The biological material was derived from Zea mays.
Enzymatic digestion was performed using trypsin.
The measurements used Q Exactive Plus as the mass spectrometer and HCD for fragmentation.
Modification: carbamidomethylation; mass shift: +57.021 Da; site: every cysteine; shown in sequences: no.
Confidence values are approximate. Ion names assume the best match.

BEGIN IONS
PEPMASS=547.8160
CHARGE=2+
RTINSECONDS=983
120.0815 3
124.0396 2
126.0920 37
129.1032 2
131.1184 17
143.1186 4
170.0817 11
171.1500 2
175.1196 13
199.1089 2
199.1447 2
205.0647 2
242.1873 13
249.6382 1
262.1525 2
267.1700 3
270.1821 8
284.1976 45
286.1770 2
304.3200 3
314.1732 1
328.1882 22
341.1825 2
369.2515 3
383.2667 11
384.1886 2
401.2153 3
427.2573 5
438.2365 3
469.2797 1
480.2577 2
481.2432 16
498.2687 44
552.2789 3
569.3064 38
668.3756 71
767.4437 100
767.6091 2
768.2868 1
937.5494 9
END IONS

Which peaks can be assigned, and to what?
171.1500 → internal-VV-CO
175.1196 → y1
199.1447 → internal-VV
249.6382 → y4(2+)
270.1821 → internal-VVA
286.1770 → internal-K[Malonyl]V-CO
314.1732 → internal-K[Malonyl]V
328.1882 → b2
384.1886 → y3-NH3
401.2153 → y3
427.2573 → b3
480.2577 → y4-H2O
481.2432 → y4-NH3
498.2687 → y4
552.2789 → y5-NH3
569.3064 → y5
668.3756 → y6
767.4437 → y7

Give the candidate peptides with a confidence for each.
1) IK[Malonyl]VVAPPER (confidence 99%)

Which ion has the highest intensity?
m/z 767.4437 represents y7, namely the last 7 residues (VVAPPER), charge 1+.

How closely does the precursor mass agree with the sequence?
Calc. m/z 547.8139, error +3.9 ppm.

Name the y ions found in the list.
y1, y3, y4, y5, y6 and y7.

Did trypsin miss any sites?
None present.